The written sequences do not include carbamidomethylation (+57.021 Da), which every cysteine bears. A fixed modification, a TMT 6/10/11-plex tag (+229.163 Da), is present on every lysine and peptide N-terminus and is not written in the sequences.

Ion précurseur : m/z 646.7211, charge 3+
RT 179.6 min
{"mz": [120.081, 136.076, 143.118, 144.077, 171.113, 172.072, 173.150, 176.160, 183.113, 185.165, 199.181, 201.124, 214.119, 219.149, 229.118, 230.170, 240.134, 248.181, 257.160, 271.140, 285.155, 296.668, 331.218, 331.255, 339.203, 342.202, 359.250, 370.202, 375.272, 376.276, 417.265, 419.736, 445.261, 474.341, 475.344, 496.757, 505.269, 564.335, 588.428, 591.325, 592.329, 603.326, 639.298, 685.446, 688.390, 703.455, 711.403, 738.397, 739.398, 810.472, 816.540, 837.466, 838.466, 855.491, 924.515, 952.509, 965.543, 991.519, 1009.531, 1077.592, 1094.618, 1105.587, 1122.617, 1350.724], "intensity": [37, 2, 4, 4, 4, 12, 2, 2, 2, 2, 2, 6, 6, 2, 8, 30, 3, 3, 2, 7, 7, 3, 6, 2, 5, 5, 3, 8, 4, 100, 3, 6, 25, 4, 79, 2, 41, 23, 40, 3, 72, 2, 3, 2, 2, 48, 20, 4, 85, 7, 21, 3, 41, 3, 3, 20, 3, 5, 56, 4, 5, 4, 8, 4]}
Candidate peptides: {"TNFFVNGLLDLVK": "firm"}
Mods: only the fixed ones
Theoretical neutral mass: 1937.1392 Da
Mass error: +1.2 ppm
Explained intensity: 87%
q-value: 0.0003
Neutral mass: 1937.141 Da
Residues whose order the peaks leave open: none
Annotation: 376.28 is y1, 739.40 is b4, 475.34 is y2, 592.33 is b3, 1009.53 is b7, 703.46 is y4, 838.47 is b5, 588.43 is y3, 120.08 is imm F, 230.17 is tag ion, 445.26 is b2, 564.34 is a3, 816.54 is y5, 711.40 is a4, 952.51 is b6, 172.07 is int NG, 229.12 is int LD, 1122.62 is b8, 810.47 is a5, 271.14 is int VNG, 285.16 is int NGL, 201.12 is int LD-CO, 331.22 is b1, 214.12 is int VN, 1094.62 is a8, 342.20 is int LLD, 991.52 is b7-H2O, 1350.72 is b10, 1105.59 is b8-NH3, 143.12 is int GL-CO, 144.08 is int NG-CO, 171.11 is int GL, 417.27 is a2, 359.25 is y1-NH3, 924.52 is a6, 685.45 is y4-H2O

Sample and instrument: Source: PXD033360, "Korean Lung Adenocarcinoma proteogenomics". Species: Homo sapiens. Recorded for this sample: material: lung tissue; clinical group: never-smoker lung adenocarcinoma without EGFR or ALK alteration; extract: tryptic peptides, high-pH reversed-phase fraction, global proteome; fraction: 5. The protein sample was treated with trypsin for digestion. Fragmentation: HCD; instrument: Q Exactive.